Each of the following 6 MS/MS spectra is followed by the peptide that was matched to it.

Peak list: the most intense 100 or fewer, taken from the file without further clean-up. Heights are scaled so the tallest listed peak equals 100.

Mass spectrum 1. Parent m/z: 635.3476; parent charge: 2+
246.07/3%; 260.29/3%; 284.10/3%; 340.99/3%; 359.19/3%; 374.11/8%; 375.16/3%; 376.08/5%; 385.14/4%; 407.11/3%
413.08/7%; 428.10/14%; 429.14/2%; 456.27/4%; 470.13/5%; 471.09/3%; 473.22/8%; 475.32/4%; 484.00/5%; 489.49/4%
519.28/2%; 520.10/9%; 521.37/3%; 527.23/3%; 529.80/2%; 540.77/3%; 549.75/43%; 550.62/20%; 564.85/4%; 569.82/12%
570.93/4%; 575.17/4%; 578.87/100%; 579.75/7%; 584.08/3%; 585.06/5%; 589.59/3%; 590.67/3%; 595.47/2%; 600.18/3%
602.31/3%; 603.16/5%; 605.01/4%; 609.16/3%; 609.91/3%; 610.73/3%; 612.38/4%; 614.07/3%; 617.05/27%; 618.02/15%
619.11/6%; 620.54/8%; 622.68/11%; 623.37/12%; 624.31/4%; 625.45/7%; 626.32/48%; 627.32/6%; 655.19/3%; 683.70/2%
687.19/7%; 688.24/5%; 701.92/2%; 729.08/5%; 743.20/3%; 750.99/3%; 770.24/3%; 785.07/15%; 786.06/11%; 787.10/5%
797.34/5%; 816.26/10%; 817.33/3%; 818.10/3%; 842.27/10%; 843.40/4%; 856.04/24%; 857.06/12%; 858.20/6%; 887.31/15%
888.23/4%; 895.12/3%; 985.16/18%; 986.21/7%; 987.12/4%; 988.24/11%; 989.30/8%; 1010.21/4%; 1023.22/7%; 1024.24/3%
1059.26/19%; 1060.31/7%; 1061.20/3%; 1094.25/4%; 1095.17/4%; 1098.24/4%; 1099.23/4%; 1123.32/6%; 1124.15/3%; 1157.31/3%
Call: IPATAEC(+57.02)VPAIK
How sure: 99%
Backbone bonds with an ion: 8 of 11
Identified fragments:
m/z 428.10: y4
m/z 429.14: y4 isotope
m/z 527.23: y5
m/z 569.82: y11-H2O²⁺
m/z 578.87: y11²⁺
m/z 626.32: precursor-H2O²⁺
m/z 687.19: y6
m/z 743.20: b7
m/z 816.26: y7
m/z 817.33: y7 isotope
m/z 842.27: b8
m/z 843.40: b8 isotope
m/z 887.31: y8
m/z 888.23: y8 isotope
m/z 988.24: y9
m/z 989.30: y9 isotope
m/z 1059.26: y10
m/z 1060.31: y10 isotope

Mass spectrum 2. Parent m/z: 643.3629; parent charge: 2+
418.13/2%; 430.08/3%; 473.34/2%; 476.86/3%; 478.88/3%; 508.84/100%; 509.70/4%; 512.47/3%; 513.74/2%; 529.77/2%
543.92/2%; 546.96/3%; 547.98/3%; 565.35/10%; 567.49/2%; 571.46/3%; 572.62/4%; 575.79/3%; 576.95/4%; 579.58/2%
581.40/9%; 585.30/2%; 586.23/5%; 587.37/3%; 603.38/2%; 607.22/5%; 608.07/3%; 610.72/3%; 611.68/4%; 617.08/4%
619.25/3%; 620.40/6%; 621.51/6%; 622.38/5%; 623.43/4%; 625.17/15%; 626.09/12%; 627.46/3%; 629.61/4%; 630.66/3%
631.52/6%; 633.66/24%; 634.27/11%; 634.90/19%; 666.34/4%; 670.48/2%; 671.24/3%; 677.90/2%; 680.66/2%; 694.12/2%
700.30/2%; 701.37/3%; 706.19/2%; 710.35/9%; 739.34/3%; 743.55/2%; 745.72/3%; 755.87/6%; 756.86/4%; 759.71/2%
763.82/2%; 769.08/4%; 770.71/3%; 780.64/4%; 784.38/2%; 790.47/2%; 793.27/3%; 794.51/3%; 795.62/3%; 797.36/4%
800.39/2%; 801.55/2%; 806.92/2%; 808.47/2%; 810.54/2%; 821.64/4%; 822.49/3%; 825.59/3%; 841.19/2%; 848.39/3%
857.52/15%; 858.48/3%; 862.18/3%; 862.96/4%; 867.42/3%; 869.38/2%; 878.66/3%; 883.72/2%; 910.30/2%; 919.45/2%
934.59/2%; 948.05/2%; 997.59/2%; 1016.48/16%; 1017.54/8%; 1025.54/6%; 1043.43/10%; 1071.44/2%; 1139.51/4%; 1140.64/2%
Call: VGLPAM(+15.99)LDAIAAK
How sure: 99%
Backbone bonds with an ion: 7 of 12
Identified fragments:
m/z 473.34: y5
m/z 508.84: y10²⁺
m/z 565.35: y11²⁺
m/z 585.30: b6
m/z 634.27: precursor-H2O²⁺
m/z 701.37: y7
m/z 848.39: y8
m/z 997.59: b10
m/z 1016.48: y10
m/z 1017.54: y10 isotope
m/z 1139.51: b12
m/z 1140.64: b12 isotope

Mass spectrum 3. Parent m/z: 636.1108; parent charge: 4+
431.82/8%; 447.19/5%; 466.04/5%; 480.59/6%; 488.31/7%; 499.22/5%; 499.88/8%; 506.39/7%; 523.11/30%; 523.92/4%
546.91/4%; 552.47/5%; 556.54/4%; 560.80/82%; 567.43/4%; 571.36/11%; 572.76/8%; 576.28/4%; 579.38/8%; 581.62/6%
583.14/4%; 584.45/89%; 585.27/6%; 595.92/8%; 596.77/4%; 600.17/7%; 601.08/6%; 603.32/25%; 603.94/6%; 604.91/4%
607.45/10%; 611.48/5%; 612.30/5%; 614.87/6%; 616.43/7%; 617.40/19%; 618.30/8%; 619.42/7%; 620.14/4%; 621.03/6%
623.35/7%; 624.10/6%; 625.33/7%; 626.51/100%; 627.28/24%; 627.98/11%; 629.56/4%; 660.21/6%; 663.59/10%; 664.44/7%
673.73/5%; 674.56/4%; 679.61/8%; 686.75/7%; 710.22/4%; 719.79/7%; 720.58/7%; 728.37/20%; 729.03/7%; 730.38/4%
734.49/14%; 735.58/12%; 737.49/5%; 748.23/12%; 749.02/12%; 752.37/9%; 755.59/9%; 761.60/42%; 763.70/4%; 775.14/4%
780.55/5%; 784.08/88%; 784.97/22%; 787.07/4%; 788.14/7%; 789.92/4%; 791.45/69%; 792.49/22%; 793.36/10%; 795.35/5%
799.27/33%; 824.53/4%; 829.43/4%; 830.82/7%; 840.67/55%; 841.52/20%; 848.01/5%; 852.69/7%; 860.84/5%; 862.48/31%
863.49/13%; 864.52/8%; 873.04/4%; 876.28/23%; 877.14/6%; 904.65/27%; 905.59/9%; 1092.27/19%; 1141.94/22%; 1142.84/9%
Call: IGHLGHLNELQLLGALAGVEM(+15.99)VLK
How sure: 99%
Backbone bonds with an ion: 10 of 23
Identified fragments:
m/z 431.82: y8²⁺
m/z 506.39: y4
m/z 523.11: b15³⁺
m/z 560.80: b16³⁺
m/z 584.45: b17³⁺
m/z 617.40: y5-H2O
m/z 618.30: y5-H2O isotope
m/z 663.59: b12²⁺
m/z 728.37: b7
m/z 734.49: y6
m/z 761.60: b22³⁺
m/z 784.08: b15²⁺
m/z 791.45: y7
m/z 792.49: y7 isotope
m/z 799.27: b23³⁺
m/z 840.67: b16²⁺
m/z 862.48: y8
m/z 863.49: y8 isotope
m/z 876.28: b17²⁺
m/z 904.65: b18²⁺
m/z 1092.27: b21²⁺
m/z 1141.94: b22²⁺

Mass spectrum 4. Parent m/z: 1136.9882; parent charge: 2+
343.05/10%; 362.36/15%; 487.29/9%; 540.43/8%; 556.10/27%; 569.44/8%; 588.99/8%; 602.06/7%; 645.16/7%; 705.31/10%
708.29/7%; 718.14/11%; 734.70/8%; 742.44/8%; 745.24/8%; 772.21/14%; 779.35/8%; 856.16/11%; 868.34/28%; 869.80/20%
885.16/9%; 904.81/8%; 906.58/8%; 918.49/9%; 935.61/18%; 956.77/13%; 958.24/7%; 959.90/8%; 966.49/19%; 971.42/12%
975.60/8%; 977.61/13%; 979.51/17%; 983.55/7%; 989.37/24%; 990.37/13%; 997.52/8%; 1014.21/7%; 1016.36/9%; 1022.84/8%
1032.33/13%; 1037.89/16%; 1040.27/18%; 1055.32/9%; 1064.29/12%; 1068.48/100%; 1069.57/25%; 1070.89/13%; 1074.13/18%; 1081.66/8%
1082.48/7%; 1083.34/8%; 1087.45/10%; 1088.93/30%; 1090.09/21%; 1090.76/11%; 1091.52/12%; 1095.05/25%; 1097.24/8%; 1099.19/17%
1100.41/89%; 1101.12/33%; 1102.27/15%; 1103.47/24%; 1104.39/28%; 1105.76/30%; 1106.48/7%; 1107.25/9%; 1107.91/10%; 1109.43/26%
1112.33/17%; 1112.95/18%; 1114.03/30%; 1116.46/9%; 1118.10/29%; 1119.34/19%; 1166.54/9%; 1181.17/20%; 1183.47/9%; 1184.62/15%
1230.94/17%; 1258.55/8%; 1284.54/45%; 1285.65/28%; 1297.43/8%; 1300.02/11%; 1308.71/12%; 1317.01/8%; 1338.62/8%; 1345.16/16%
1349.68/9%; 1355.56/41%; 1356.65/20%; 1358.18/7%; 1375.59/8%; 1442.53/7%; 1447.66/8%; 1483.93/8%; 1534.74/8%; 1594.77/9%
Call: (-17.03)-QSGSSGSSEQATDAEYEDVSKK
How sure: 99%
Backbone bonds with an ion: 11 of 21
Identified fragments:
m/z 343.05: b4
m/z 556.10: b7-H2O
m/z 705.31: y6
m/z 742.44: y13²⁺
m/z 772.21: b9-H2O
m/z 868.34: y7
m/z 989.37: b11
m/z 990.37: b11 isotope
m/z 997.52: y8
m/z 1037.89: y20²⁺
m/z 1068.48: y9
m/z 1069.57: y9 isotope
m/z 1081.66: y21²⁺
m/z 1183.47: y10
m/z 1258.55: b14-H2O
m/z 1284.54: y11
m/z 1285.65: y11 isotope
m/z 1338.62: y12-NH3
m/z 1355.56: y12
m/z 1356.65: y12 isotope

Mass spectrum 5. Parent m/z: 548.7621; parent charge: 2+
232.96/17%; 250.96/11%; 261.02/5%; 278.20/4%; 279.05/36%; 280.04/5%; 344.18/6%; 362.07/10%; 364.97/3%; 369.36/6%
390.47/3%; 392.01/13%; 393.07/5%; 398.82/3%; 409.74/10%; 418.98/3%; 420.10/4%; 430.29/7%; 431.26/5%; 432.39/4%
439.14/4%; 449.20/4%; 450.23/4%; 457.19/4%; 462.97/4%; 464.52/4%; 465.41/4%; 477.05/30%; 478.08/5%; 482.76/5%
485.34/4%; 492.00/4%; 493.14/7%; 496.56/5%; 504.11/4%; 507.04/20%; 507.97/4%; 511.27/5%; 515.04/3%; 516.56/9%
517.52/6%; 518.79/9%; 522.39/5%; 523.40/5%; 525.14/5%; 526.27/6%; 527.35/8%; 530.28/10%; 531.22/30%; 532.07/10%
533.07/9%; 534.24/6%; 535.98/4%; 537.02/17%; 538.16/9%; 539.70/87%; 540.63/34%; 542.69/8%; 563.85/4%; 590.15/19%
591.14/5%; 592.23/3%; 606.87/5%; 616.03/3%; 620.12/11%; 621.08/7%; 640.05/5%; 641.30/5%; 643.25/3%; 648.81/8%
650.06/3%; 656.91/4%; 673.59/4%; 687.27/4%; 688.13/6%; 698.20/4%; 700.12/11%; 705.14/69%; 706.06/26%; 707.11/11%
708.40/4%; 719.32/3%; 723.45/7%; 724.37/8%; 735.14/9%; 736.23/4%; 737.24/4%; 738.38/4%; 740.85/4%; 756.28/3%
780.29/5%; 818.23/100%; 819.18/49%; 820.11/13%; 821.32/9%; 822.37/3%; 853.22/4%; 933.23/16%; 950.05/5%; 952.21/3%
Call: YDIDLDSQK
How sure: 99%
Backbone bonds with an ion: 5 of 8
Identified fragments:
m/z 250.96: a2
m/z 261.02: b2-H2O
m/z 279.05: b2
m/z 362.07: y3
m/z 392.01: b3
m/z 409.74: y7²⁺
m/z 477.05: y4
m/z 478.08: y4 isotope
m/z 507.04: b4
m/z 507.97: b4 isotope
m/z 539.70: precursor-H2O²⁺
m/z 590.15: y5
m/z 591.14: y5 isotope
m/z 620.12: b5
m/z 687.27: y6-H2O
m/z 688.13: y6-NH3
m/z 705.14: y6
m/z 706.06: y6 isotope
m/z 735.14: b6
m/z 736.23: b6 isotope
m/z 818.23: y7
m/z 819.18: y7 isotope
m/z 933.23: y8 or b8-NH3

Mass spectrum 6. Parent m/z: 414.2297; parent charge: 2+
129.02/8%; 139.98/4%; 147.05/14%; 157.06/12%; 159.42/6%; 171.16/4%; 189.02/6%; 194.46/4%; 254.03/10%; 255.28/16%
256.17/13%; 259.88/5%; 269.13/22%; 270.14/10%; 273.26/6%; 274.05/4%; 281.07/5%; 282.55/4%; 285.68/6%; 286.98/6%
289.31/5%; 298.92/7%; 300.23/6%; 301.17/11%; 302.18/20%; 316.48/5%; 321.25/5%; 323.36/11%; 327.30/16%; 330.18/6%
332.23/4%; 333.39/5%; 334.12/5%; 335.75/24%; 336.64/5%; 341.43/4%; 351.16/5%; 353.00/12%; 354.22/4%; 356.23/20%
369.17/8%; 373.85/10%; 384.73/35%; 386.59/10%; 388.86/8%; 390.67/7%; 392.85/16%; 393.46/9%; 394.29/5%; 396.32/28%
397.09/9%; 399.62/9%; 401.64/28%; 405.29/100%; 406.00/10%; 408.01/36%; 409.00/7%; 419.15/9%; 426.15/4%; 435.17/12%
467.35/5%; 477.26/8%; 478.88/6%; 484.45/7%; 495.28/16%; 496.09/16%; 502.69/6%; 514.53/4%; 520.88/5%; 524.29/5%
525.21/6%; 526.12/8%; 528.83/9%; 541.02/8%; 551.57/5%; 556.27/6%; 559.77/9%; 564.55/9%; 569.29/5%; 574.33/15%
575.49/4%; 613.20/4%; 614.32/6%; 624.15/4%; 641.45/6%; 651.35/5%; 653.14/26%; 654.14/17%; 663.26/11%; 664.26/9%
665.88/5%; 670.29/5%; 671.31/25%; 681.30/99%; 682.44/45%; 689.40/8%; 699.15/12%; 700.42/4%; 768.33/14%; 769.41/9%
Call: RPPGSWK
How sure: 98%
Backbone bonds with an ion: 6 of 6
Identified fragments:
m/z 147.05: y1
m/z 254.03: b2
m/z 334.12: b3-NH3
m/z 351.16: b3
m/z 405.29: precursor-H2O²⁺
m/z 408.01: b4
m/z 409.00: b4 isotope
m/z 495.28: b5
m/z 556.27: y5-H2O
m/z 574.33: y5
m/z 575.49: y5 isotope
m/z 663.26: b6-H2O
m/z 671.31: y6
m/z 681.30: b6
m/z 682.44: b6 isotope

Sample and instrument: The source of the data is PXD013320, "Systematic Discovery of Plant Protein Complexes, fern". The sample was prepared from Ceratopteris richardii. Proteins were digested with trypsin. These spectra were measured on Orbitrap Fusion. Expect fragment mass errors of up to 0.5 m/z.